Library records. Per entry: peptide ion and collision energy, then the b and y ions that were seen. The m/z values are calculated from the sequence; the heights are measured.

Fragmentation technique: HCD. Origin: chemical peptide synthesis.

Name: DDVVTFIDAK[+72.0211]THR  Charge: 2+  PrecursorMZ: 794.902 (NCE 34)
#1 mz[175.119]=27 (y1)
#2 mz[231.061]=27 (b2)
#3 mz[312.178]=6 (y2)
#4 mz[330.130]=70 (b3)
#5 mz[413.226]=8 (y3)
#6 mz[429.198]=12 (b4)
#7 mz[456.749]=5 (y7++)
#8 mz[530.246]=7 (b5)
#9 mz[530.283]=2 (y8++)
#10 mz[580.807]=7 (y9++)
#11 mz[613.342]=9 (y4)
#12 mz[630.341]=6 (y10++)
#13 mz[677.314]=2 (b6)
#14 mz[684.379]=41 (y5)
#15 mz[799.406]=57 (y6)
#16 mz[912.490]=54 (y7)
#17 mz[1059.558]=53 (y8)
#18 mz[1160.606]=100 (y9)
#19 mz[1259.674]=42 (y10)

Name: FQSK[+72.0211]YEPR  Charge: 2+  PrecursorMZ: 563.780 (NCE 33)
#1 mz[175.119]=5 (y1)
#2 mz[272.172]=44 (y2)
#3 mz[276.134]=18 (b2)
#4 mz[363.166]=2 (b3)
#5 mz[382.701]=2 (y5++)
#6 mz[401.214]=6 (y3)
#7 mz[426.217]=1 (y6++)
#8 mz[490.246]=1 (y7++)
#9 mz[563.282]=1 (b4)
#10 mz[564.278]=25 (y4)
#11 mz[764.394]=13 (y5)
#12 mz[851.426]=100 (y6)
#13 mz[855.388]=1 (b6)
#14 mz[979.484]=7 (y7)

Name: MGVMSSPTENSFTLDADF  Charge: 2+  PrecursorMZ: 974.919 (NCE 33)
#1 mz[166.086]=63 (y1)
#2 mz[189.069]=45 (b2)
#3 mz[281.113]=63 (y2)
#4 mz[288.138]=100 (b3)
#5 mz[419.178]=9 (b4)
#6 mz[593.242]=12 (b6)
#7 mz[1121.460]=22 (b11)
#8 mz[1268.529]=23 (b12)

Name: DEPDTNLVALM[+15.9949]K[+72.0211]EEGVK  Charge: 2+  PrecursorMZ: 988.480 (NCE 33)
#1 mz[147.113]=12 (y1)
#2 mz[245.077]=13 (b2)
#3 mz[246.181]=5 (y2)
#4 mz[303.203]=18 (y3)
#5 mz[432.245]=20 (y4)
#6 mz[558.204]=6 (b5)
#7 mz[561.288]=17 (y5)
#8 mz[672.247]=5 (b6)
#9 mz[761.404]=27 (y6)
#10 mz[785.331]=11 (b7)
#11 mz[884.400]=3 (b8)
#12 mz[908.439]=33 (y7)
#13 mz[955.437]=3 (b9)
#14 mz[1021.523]=35 (y8)
#15 mz[1092.561]=100 (y9)
#16 mz[1191.629]=65 (y10)
#17 mz[1304.713]=18 (y11)
#18 mz[1418.756]=12 (y12)
#19 mz[1519.804]=9 (y13)

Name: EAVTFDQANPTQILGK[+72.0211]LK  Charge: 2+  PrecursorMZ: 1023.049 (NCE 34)
#1 mz[147.113]=16 (y1)
#2 mz[201.087]=38 (b2)
#3 mz[260.197]=20 (y2)
#4 mz[300.155]=13 (b3)
#5 mz[401.203]=15 (b4)
#6 mz[460.313]=9 (y3)
#7 mz[517.334]=59 (y4)
#8 mz[630.419]=35 (y5)
#9 mz[663.298]=8 (b6)
#10 mz[743.503]=31 (y6)
#11 mz[862.394]=7 (b8)
#12 mz[871.561]=15 (y7)
#13 mz[972.609]=13 (y8)
#14 mz[1069.662]=100 (y9)
#15 mz[1183.704]=38 (y10)
#16 mz[1254.742]=26 (y11)
#17 mz[1497.827]=13 (y13)

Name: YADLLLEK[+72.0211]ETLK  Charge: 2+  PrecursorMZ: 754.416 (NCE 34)
#1 mz[147.113]=15 (y1)
#2 mz[235.108]=32 (b2)
#3 mz[260.197]=6 (y2)
#4 mz[350.135]=100 (b3)
#5 mz[361.245]=15 (y3)
#6 mz[463.219]=17 (b4)
#7 mz[490.287]=12 (y4)
#8 mz[576.303]=8 (b5)
#9 mz[690.403]=30 (y5)
#10 mz[818.429]=2 (b7)
#11 mz[819.446]=39 (y6)
#12 mz[932.530]=75 (y7)
#13 mz[1045.614]=42 (y8)
#14 mz[1158.698]=9 (y9)
#15 mz[1273.725]=23 (y10)
#16 mz[1344.762]=7 (y11)

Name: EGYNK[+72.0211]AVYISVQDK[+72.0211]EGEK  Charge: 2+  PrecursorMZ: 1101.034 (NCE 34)
#1 mz[462.219]=11 (y4)
#2 mz[464.178]=12 (b4)
#3 mz[662.336]=40 (y5)
#4 mz[664.294]=17 (b5)
#5 mz[777.362]=28 (y6)
#6 mz[905.421]=22 (y7)
#7 mz[1004.490]=15 (y8)
#8 mz[1091.521]=100 (y9)
#9 mz[1204.606]=32 (y10)
#10 mz[1367.669]=76 (y11)
#11 mz[1466.737]=17 (y12)
#12 mz[1537.774]=37 (y13)

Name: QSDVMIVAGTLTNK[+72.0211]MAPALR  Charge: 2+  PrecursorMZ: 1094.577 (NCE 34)
#1 mz[175.119]=24 (y1)
#2 mz[216.098]=9 (b2)
#3 mz[288.203]=4 (y2)
#4 mz[331.125]=27 (b3)
#5 mz[430.193]=28 (b4)
#6 mz[456.293]=43 (y4)
#7 mz[527.330]=21 (y5)
#8 mz[561.234]=16 (b5)
#9 mz[658.370]=10 (y6)
#10 mz[674.318]=11 (b6)
#11 mz[773.386]=4 (b7)
#12 mz[844.423]=3 (b8)
#13 mz[858.487]=7 (y7)
#14 mz[972.530]=11 (y8)
#15 mz[1007.521]=2 (b19++)
#16 mz[1073.577]=40 (y9)
#17 mz[1186.661]=25 (y10)
#18 mz[1287.709]=20 (y11)
#19 mz[1344.730]=91 (y12)
#20 mz[1415.767]=100 (y13)
#21 mz[1514.836]=84 (y14)
#22 mz[1627.920]=25 (y15)
#23 mz[1758.960]=17 (y16)

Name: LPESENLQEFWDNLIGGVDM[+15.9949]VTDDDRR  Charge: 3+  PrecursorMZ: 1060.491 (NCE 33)
#1 mz[166.114]=3 (y2++)
#2 mz[175.119]=44 (y1)
#3 mz[211.144]=44 (b2)
#4 mz[223.627]=7 (y3++)
#5 mz[281.141]=23 (y4++)
#6 mz[331.220]=100 (y2)
#7 mz[340.187]=29 (b3)
#8 mz[389.178]=10 (y6++)
#9 mz[427.219]=11 (b4)
#10 mz[438.712]=8 (y7++)
#11 mz[446.247]=24 (y3)
#12 mz[512.230]=26 (y8++)
#13 mz[556.261]=8 (b5)
#14 mz[561.274]=32 (y4)
#15 mz[569.743]=8 (y9++)
#16 mz[647.788]=12 (y11++)
#17 mz[670.304]=36 (b6)
#18 mz[676.299]=56 (y12++)
#19 mz[676.301]=56 (y5)
#20 mz[732.841]=13 (y13++)
#21 mz[777.349]=8 (y6)
#22 mz[783.388]=12 (b7)
#23 mz[789.383]=5 (y14++)
#24 mz[846.404]=55 (y15++)
#25 mz[903.918]=13 (y16++)
#26 mz[911.447]=9 (b8)
#27 mz[996.958]=16 (y17++)
#28 mz[1023.452]=49 (y8)
#29 mz[1040.490]=10 (b9)
#30 mz[1070.492]=33 (y18++)
#31 mz[1135.013]=37 (y19++)
#32 mz[1187.558]=6 (b10)
#33 mz[1199.042]=36 (y20++)
#34 mz[1255.584]=20 (y21++)
#35 mz[1294.569]=6 (y11)
#36 mz[1312.606]=36 (y22++)
#37 mz[1377.127]=11 (y23++)
#38 mz[1420.643]=30 (y24++)
#39 mz[1464.675]=7 (y13)
#40 mz[1485.165]=18 (y25++)
#41 mz[1533.691]=9 (y26++)
#42 mz[1577.759]=6 (y14)
#43 mz[1602.707]=5 (b13)

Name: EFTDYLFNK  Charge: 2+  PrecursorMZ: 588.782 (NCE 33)
#1 mz[147.113]=31 (y1)
#2 mz[261.156]=100 (y2)
#3 mz[261.158]=100 (y4++)
#4 mz[277.118]=16 (b2)
#5 mz[408.224]=91 (y3)
#6 mz[521.308]=62 (y4)
#7 mz[684.372]=68 (y5)
#8 mz[769.340]=2 (b6)
#9 mz[799.398]=56 (y6)
#10 mz[900.446]=65 (y7)
#11 mz[1047.515]=3 (y8)